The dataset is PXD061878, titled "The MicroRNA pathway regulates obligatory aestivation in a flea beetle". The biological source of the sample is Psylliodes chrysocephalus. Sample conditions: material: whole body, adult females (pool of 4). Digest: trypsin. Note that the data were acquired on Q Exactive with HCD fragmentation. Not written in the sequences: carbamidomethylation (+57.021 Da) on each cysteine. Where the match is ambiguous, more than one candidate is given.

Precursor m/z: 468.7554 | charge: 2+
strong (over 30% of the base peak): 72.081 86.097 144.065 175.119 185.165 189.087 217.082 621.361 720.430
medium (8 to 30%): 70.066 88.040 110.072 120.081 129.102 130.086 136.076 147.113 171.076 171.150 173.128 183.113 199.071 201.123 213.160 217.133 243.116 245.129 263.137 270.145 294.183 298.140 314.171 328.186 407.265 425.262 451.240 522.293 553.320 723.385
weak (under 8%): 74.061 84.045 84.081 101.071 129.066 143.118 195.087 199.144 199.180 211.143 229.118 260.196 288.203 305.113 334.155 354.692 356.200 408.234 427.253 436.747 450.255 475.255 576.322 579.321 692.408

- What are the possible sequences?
  - DTVVDLFK: 0.99

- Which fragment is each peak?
  147.113 is y1; 294.183 is y2; 407.265 is y3; 522.293 is y4; 621.361 is y5; 720.430 is y6; 217.082 is b2; 129.102 is y1-H2O; 130.086 is y1-NH3; 199.071 is b2-H2O; 298.140 is b3-H2O; 88.040 is a1; 189.087 is a2; 171.150 is VV-CO internal; 173.128 is TV-CO internal; 183.113 is TV-H2O internal; 199.144 is VV internal; 201.123 is TV internal; 229.118 is DL internal; 314.171 is VVD internal; 328.186 is VDL internal; 427.253 is VVDL internal; 475.255 is VDLF internal; 72.081 is imm. V; 74.061 is imm. T; 84.081 is imm. K-NH3; 86.097 is imm. L/I; 120.081 is imm. F

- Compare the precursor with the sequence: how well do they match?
  The calculated m/z comes out at 468.7555, for an error of -0.2 ppm.

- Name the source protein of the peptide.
  Myosin heavy chain, muscle (PSYICH_LOCUS1747, A0A9P0CBR1), residues 603 to 610.

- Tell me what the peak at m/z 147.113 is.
  The peak at m/z 147.113 comes from y1, that is, the last residue (K), charge 1+.

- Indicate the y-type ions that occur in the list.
  y1, y2, y3, y4, y5 and y6.